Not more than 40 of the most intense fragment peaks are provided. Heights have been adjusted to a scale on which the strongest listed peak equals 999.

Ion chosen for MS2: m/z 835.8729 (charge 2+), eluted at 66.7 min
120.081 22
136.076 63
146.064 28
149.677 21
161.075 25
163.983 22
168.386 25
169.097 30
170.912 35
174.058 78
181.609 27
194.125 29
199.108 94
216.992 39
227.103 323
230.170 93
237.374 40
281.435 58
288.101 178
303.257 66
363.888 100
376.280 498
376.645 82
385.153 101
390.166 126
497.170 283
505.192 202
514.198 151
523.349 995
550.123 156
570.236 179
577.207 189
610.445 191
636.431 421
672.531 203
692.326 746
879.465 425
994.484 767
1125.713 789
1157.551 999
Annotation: 376.28 = y1; 523.35 = y2; 636.43 = y3; 879.47 = y4; 994.48 = y5; 1157.55 = y6; 692.33 = y8 2+; 174.06 = b1; 288.10 = b2; 385.15 = b3; 514.20 = b4; 497.17 = b4-NH3; 146.06 = a1; 199.11 = int(PE-CO); 227.10 = int(PE); 390.17 = int(PEY); 505.19 = int(PEYD); 120.08 = F immonium; 136.08 = Y immonium; 230.17 = tag ion
Proposed sequence: (ac)-MNPEYDY(ph)LFK(tmt) (99%)
Formula: C72[13C]4H109N13[15N]O24PS | Theoretical neutral mass: 1669.7302 Da | Precursor mass error: +0.6 ppm | Matched intensity: 74% | Order not fixed by the main ion series: none

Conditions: The biological material was derived from Homo sapiens. The study asks how KRAS G12C mutant lung cancer cell lines adapt their signaling after short-term treatment with the covalent KRAS G12C inhibitor ARS-1620. Phosphotyrosine peptides from untreated and treated cell lines were enriched, TMT-multiplexed and profiled to compare signaling between epithelial and mesenchymal subtypes. Sample conditions: material: KRAS G12C lung cancer cell lines; genotype: KRAS G12C; extract: phosphotyrosine peptide enrichment (anti-pY-1000 and IMAC). The sample was digested using trypsin. The measurements were made on Q Exactive.